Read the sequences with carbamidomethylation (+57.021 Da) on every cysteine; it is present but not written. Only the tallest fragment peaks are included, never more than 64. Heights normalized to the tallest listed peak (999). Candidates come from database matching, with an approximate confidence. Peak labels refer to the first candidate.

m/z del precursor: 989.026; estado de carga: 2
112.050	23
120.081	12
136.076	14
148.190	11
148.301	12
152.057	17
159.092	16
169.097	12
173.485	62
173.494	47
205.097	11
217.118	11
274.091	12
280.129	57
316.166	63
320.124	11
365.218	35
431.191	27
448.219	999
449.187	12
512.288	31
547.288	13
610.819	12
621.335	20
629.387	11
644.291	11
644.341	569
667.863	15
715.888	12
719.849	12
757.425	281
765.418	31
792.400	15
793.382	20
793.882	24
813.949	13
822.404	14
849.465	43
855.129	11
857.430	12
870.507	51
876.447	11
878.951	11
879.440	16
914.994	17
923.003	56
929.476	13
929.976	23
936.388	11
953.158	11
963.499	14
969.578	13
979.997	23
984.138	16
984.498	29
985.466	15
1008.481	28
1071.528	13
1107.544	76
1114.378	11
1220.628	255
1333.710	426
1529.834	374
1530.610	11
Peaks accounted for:
m/z 280.129: y2
m/z 448.219: y4
m/z 547.288: y5
m/z 644.341: y6
m/z 757.425: y7
m/z 870.507: y8
m/z 969.578: y9
m/z 621.335: b6
m/z 792.400: b8
m/z 879.440: b9
m/z 1008.481: b10
m/z 1107.544: b11
m/z 1220.628: b12
m/z 610.819: b12^2
m/z 1333.710: b13
m/z 715.888: b14^2
m/z 1529.834: b15
m/z 765.418: b15^2
m/z 813.949: b16^2
m/z 849.465: b17^2
m/z 923.003: b18^2
m/z 431.191: y4-NH3
m/z 169.097: int(PA)
m/z 316.166: int(PAF)
m/z 365.218: int(PVPA)
m/z 512.288: int(PVPAF)
m/z 120.081: immonium F
Best candidate: HIADLAGNSEVILPVPAFN
Posterior probability: 99%
Modified residues: none; Calculated monoisotopic mass: 1976.0367 Da; Share of listed intensity explained: 85%; Backbone bonds with an ion: 12 of 18; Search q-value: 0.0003; Measured neutral mass: 1976.037 Da; Peptide ends: one end was not made by the enzyme; Order not fixed by the main ion series: H1-A6, G7-N8

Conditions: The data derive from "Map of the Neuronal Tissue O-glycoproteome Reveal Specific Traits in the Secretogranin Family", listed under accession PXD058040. Organism of origin: Homo sapiens. Sample conditions: strain: SH-SY5Y; material: conditioned culture medium (secretome); genotype: wild type; medium: serum-free RPMI. The protease used was trypsin. Instrument used: Orbitrap Fusion. Fragmentation used: HCD.